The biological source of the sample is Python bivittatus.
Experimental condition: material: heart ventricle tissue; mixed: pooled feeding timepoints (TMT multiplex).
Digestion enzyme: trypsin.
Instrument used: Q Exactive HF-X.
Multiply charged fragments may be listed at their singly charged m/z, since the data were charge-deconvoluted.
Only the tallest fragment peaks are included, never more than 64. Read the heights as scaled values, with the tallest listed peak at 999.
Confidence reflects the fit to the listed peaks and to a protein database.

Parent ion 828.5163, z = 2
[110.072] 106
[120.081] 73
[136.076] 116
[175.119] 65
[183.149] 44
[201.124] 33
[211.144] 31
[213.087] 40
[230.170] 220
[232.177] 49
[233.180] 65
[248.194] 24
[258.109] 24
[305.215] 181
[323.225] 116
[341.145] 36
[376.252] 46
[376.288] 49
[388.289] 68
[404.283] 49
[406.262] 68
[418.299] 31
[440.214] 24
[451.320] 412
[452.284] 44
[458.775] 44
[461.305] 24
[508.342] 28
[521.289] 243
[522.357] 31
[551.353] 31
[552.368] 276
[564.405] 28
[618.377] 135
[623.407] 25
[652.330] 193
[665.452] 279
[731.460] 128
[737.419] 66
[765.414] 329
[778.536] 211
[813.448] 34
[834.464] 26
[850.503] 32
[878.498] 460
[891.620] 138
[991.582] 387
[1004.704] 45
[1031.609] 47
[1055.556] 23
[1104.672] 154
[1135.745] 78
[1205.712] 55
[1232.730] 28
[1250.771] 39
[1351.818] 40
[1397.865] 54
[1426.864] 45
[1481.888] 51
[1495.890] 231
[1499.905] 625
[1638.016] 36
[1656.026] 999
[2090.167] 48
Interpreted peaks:
451.32,y1 +K[+304.2071]
552.37,y2 +T
665.45,y3 +L
778.54,y4 +L
891.62,y5 +L
1004.70,y6 +L
1135.75,y7 +M
1250.77,y8 +D
406.26,b1 +[+304.2071]-T
521.29,b2 +D
652.33,b3 +M
765.41,b4 +L
878.50,b5 +L
991.58,b6 +L
1104.67,b7 +L
1205.71,b8 +T
737.42,a4
850.50,a5
1656.03,p
305.22,whole tag
Best hit: [+304.2071]-TDMLLLLTK[+304.2071]
Certainty: 99%
Theoretical neutral mass: 1655.0189 Da
Explained intensity: 60%
Bonds covered: 8 of 8
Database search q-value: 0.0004
Protein match: EIF-2-alpha kinase activator GCN1 (GCN1, A0A9F2WDM8)
Order not shown by the fragments: none